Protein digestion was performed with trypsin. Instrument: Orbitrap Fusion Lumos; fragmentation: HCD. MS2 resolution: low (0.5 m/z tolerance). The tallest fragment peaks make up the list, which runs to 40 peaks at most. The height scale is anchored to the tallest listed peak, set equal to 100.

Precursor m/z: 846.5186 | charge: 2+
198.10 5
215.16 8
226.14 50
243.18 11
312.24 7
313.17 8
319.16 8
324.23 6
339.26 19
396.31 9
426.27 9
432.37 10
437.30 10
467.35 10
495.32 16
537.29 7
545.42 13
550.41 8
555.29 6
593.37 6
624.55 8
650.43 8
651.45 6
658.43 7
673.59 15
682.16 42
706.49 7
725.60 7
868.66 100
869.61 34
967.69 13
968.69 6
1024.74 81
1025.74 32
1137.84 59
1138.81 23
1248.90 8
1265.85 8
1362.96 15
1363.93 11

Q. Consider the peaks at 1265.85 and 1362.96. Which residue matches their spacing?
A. Subtraction gives 97.11, which matches the residue mass of proline (P) (97.05).

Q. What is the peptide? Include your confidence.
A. ELSPQLGVPIILLTAK
Est. probability: 99%

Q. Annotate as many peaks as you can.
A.
- 868.66: y8
- 1024.74: y10
- 1137.84: y11
- 682.16: y13^2+
- 869.61: y8 isotope
- 1025.74: y10 isotope
- 1138.81: y11 isotope
- 1362.96: y13
- 967.69: y9
- 545.42: y5
- 1363.93: y13 isotope
- 243.18: b2
- 432.37: y4
- 215.16: a2
- 1265.85: y12
- 650.43: b6-H2O
- 313.17: b3-NH3
- 319.16: y3
- 624.55: y12-H2O^2+
- 1248.90: y12-NH3
- 658.43: y6
- 537.29: b5-H2O
- 312.24: b3-H2O
- 968.69: y9 isotope
- 555.29: b5